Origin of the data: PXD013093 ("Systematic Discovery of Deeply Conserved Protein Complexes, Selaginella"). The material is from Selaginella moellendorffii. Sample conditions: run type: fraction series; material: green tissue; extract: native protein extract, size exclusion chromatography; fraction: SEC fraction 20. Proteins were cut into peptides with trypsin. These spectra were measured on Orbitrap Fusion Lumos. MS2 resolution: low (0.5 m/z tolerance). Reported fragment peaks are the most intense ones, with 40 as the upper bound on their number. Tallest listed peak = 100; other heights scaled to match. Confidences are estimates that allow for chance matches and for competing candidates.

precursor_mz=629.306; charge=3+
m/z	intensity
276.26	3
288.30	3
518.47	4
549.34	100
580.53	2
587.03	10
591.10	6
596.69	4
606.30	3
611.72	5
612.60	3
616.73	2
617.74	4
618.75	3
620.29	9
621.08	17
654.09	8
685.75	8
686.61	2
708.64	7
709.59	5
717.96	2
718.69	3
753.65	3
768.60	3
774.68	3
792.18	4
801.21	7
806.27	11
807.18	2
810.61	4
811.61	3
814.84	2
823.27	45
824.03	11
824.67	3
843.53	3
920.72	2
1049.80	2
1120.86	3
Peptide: AGLPLQN[Deamidated]GVSHYEAGDTR, 75%
Neutral mass: 1884.896 Da
Ions assigned: 276.26: y2, 518.47: y9(2+), 549.34: y15(3+), 580.53: b6, 587.03: y16(3+) or y11-H2O(2+), 620.29: b12(2+), 654.09: y12(2+), 717.96: y13(2+), 806.27: b16(2+), 823.27: y15(2+)